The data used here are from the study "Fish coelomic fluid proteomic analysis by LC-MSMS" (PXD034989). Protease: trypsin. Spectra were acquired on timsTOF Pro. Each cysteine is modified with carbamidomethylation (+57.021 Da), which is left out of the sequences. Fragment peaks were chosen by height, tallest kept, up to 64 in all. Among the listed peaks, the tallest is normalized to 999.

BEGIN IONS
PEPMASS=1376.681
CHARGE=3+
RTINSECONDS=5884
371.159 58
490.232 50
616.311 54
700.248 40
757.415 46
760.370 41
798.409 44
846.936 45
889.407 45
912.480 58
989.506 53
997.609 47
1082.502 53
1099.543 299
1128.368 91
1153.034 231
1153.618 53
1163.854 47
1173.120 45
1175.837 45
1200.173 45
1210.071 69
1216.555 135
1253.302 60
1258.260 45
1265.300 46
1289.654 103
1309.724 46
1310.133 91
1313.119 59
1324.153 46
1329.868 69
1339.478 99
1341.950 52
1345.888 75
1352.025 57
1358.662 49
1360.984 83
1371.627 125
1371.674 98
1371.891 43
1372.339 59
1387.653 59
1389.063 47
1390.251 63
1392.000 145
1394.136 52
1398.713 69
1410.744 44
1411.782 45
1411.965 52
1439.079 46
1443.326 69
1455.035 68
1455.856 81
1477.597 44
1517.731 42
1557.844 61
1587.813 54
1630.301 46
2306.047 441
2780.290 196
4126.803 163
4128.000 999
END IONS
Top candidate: SM[Oxidation]AALTPYAQVVVYTVLPSGEAVADSMNFPIEECLPNK 60%
Fragment ions: 4128.000: parent, 1099.543: y9, 1153.034: y21^2, 490.232: b5, 1630.301: y30-18^2, 889.407: y7, 760.370: y6